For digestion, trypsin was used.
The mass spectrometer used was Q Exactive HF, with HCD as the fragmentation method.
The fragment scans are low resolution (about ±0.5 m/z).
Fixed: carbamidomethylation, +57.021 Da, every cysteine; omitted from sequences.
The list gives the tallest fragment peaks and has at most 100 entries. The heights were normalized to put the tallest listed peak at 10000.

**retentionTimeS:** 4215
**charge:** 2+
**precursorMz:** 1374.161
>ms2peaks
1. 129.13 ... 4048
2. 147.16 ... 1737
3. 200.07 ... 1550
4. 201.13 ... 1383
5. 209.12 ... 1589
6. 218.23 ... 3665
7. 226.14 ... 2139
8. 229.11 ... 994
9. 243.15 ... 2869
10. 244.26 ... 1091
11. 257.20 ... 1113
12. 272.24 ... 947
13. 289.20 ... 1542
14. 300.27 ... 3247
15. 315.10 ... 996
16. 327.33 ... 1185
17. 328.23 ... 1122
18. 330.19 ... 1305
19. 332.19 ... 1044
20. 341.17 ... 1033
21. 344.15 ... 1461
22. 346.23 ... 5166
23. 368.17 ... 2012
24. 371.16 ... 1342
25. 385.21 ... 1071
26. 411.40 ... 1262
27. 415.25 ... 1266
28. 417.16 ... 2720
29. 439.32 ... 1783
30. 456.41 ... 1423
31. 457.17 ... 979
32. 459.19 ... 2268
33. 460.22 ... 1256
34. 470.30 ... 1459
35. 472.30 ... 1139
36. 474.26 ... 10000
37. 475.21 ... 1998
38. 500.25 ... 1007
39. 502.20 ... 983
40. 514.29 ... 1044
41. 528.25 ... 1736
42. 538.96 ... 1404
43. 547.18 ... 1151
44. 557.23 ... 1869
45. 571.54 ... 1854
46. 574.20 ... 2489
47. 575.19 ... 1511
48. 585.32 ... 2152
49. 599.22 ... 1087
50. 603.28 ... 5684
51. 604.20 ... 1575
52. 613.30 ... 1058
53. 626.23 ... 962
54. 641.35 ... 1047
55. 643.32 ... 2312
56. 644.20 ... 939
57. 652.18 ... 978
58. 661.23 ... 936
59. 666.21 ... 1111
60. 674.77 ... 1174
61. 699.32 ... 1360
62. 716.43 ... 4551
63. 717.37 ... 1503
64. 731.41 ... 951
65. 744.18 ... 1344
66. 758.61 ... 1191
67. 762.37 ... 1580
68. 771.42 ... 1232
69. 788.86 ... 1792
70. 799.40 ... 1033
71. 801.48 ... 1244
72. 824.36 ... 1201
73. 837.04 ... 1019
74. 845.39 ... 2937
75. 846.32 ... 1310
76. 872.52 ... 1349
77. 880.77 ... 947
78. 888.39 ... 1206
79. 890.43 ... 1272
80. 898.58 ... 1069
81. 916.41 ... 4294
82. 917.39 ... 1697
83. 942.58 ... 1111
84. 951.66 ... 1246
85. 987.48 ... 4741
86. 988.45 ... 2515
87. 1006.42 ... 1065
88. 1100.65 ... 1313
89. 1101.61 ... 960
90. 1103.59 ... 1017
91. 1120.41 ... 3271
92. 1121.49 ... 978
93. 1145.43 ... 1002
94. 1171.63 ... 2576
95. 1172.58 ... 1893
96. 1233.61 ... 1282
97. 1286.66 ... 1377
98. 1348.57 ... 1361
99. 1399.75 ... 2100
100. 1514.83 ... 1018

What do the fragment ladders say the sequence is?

With a charge of 2+, the precursor at m/z 1374.161 amounts to 2746.307 Da as a neutral molecule.

The y ions, taken from the C-terminus, build up from water plus a proton (19.018):
y1 147.16: +128.14 = K/Q
y2 218.23: +71.07 = A
y3 289.20: +70.97 = A
y4 346.23: +57.03 = G
y5 417.16: +70.93 = A
y6 474.26: +57.10 = G
y7 603.28: +129.02 = E
y8 716.43: +113.15 = L/I
y9 845.39: +128.96 = E
y10 916.41: +71.02 = A
y11 987.48: +71.07 = A
y12 1100.65: +113.17 = L/I
y13 1171.63: +70.98 = A
y14 1286.66: +115.03 = D
y15 1399.75: +113.09 = L/I
y16 1514.83: +115.08 = D
Gap between the last y ion and the whole peptide (MH+): 1232.48 = a gap of unknown composition

Reading the b ions from the N-terminus, with a proton (1.007) as the start:
b2 243.15: +242.14 = a gap (could be E + L/I, or K/Q + N, in either order)
b3 330.19: +87.04 = S
b4 459.19: +129.00 = E
b5 574.20: +115.01 = D
b6 661.23: +87.03 = S
b7 762.37: +101.14 = T
b8 890.43: +128.06 = K/Q
b10 1120.41: +229.98 = a gap (could be D + D, or E + T, or M + V, in either order)
b11 1233.61: +113.20 = L/I
b12 1348.57: +114.96 = D

Partial sequence: <242.14>SEDST(K/Q)<229.98>LDLDALAAELEGAGAA(K/Q). Any L could be I.

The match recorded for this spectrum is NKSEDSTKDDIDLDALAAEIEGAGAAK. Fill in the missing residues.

Gap 242.14 -> NK (242.138)
Gap 229.98 -> DD (230.054)
Whole peptide: calculated 2746.314 Da, measured 2746.307.

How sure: near certain
Assigned peaks: y6+ at 474.26 | y7+ at 603.28 | y4+ at 346.23 | y11+ at 987.48 | y8+ at 716.43 | y10+ at 916.41 | y1-H2O+ at 129.13 | y2+ at 218.23 | b10+ at 1120.41 | y9+ at 845.39 | b2+ at 243.15 | y5+ at 417.16 | y13+ at 1171.63 | b5+ at 574.20 | b6-H2O+ at 643.32 | b4+ at 459.19 | y7-H2O+ at 585.32 | b2-NH3+ at 226.14 | y15+ at 1399.75 | y6+ isotope at 475.21 | y13+ isotope at 1172.58 | b5-NH3+ at 557.23 | y1+ at 147.16 | y10+ isotope at 917.39 | b7+ at 762.37 | y7+ isotope at 604.20 | y2-H2O+ at 200.07 | y3+ at 289.20 | y8+ isotope at 717.37 | y14+ at 1286.66 | b12+ at 1348.57 | y8-NH3+ at 699.32 | y12+ at 1100.65 | y9+ isotope at 846.32 | b3+ at 330.19 | b11+ at 1233.61 | b8+ at 890.43 | y16+ at 1514.83 | b10+ isotope at 1121.49 | y12+ isotope at 1101.61 | b6+ at 661.23